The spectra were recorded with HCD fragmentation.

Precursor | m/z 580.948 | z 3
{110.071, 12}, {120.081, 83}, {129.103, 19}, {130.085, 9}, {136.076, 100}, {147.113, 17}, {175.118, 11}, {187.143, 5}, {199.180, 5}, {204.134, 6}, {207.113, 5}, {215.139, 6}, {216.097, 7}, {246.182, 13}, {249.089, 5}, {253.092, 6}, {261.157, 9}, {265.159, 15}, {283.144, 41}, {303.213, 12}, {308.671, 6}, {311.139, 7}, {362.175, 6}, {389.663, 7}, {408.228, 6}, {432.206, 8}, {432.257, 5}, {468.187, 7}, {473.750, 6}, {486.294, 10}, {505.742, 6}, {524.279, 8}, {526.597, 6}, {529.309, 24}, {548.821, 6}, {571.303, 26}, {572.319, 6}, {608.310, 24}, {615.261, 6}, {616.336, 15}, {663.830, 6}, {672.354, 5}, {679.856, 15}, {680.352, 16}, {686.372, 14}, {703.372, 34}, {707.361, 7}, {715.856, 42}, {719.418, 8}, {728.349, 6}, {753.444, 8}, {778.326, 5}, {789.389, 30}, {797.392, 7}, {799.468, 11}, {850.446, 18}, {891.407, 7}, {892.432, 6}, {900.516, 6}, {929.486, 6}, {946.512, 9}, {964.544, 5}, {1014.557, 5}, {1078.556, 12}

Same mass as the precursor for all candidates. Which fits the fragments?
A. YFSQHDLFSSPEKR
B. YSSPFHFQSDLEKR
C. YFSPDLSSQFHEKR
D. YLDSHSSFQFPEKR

YFSQHDLFSSPEKR, choice A.

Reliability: 0.99
Peak identities: 175.118 (y1 +R) | 303.213 (y2 +K) | 432.257 (y3 +E) | 529.309 (y4 +P) | 265.159 (y4++) | 616.336 (y5 +S) | 308.671 (y5++) | 703.372 (y6 +S) | 850.446 (y7 +F) | 1078.556 (y9 +DL) | 608.310 (y10++ +H) | 715.856 (y12++ +SQ) | 789.389 (y13++ +F) | 526.597 (y13+++) | 311.139 (b2 +YF) | 778.326 (b6) | 389.663 (b6++) | 891.407 (b7 +L) | 946.512 (y8-NH3) | 473.750 (y8-NH3++) | 663.830 (y11-NH3++) | 283.144 (a2) | 216.097 (SQ internal) | 253.092 (HD internal) | 468.187 (SQHD internal) | 110.071 (H immonium) | 120.081 (F immonium) | 136.076 (Y immonium)